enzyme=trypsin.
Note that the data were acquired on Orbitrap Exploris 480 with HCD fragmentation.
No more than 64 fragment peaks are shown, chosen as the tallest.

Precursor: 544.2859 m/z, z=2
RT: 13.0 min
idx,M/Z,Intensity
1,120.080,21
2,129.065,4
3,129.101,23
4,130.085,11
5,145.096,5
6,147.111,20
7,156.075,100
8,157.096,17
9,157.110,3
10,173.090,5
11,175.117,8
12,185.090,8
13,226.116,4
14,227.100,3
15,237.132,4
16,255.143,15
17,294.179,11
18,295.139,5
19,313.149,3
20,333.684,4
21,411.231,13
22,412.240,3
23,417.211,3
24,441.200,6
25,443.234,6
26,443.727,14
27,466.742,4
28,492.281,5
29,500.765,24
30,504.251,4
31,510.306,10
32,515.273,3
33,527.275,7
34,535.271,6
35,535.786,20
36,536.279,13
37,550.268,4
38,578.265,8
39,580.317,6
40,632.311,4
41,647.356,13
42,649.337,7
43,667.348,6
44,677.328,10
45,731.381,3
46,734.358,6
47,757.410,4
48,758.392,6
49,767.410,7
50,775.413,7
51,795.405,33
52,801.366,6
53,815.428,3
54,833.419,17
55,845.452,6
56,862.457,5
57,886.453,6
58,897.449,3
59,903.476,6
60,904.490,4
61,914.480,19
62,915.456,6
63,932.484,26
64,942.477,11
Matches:
  SPQQHVGVVH (prob. 99%)
Mods: none
Formula: C47H74N16O14
Error: +0.2 ppm
Intensity explained: 58%
Bond coverage: 9 of 9
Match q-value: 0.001
Stretches of unproven order: none
Interpreted peaks: y1 156.075; y2 255.143; y4 411.231; y5 510.306; y6 647.356; y7 775.413; y8 903.476; y9++ 500.765; b2 185.090; b3 313.149; b4 441.200; b5 578.265; b6 677.328; b7 734.358; b8 833.419; b8++ 417.211; b9 932.484; b9++ 466.742; y2-H2O 237.132; y7-NH3 758.392; y8-NH3 886.453; y8-NH3++ 443.727; b3-H2O 295.139; b9-H2O 914.480; b9-NH3 915.456; a2 157.096; a5 550.268; a6 649.337; a9 904.490; p-H2O++ 535.271; int(PQ) 226.116